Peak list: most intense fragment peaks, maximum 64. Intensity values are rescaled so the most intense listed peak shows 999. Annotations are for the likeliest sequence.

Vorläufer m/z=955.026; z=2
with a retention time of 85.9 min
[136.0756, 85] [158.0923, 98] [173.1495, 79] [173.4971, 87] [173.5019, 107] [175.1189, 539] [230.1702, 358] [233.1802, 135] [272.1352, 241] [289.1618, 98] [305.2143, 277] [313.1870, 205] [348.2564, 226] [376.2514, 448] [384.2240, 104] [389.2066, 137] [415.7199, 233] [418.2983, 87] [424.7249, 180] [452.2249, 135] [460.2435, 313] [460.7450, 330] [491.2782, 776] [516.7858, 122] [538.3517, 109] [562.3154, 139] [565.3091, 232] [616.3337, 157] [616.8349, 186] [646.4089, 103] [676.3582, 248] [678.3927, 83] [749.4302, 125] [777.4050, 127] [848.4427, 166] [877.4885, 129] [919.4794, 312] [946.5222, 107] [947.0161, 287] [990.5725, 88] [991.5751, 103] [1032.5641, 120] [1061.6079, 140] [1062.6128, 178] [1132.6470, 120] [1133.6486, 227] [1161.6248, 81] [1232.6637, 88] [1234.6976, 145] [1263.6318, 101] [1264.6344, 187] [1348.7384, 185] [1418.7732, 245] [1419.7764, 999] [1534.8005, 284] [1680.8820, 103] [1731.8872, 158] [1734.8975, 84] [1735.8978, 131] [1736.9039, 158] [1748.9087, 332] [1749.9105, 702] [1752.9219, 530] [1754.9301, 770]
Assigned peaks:
175.1189: y1 +R
289.1618: y2 +N
452.2249: y3 +Y
565.3091: y4 +L
678.3927: y5 +I
749.4302: y6 +A
877.4885: y7 +Q
990.5725: y8 +L
1061.6079: y9 +A
1132.6470: y10 +A
1418.7732: y13 +ANT
376.2514: b1 +[TMTpro]-A
491.2782: b2 +D
562.3154: b3 +A
676.3582: b4 +N
777.4050: b5 +T
848.4427: b6 +A
919.4794: b7 +A
1032.5641: b8 +L
158.0923: y1-NH3
272.1352: y2-NH3
348.2564: a1
313.1870: ALQ internal
384.2240: AALQ internal
136.0756: Imm-Y
305.2143: tag ion
991.5751: y8 isotope
1062.6128: y9 isotope
Best match: [TMTpro]-ADANTAALQAILYNR
How sure: 99%
Modifications: a TMTpro tag on the N-terminus | Elemental formula: C77[13C]7H138N22[15N]2O26 | Theoretical neutral mass: 1908.0390 Da | Explained intensity: 41% | Cleavages seen: 14 of 14 | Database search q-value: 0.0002 | Measured neutral mass: 1908.037 Da

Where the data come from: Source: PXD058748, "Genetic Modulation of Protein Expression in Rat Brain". In terms of species, the sample is from Rattus norvegicus. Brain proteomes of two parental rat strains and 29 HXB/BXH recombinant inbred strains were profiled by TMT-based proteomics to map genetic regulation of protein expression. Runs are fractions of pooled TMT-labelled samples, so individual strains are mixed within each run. The proteins underwent trypsin digestion. Mass spectrometer: Orbitrap Fusion. Fragmentation method: HCD.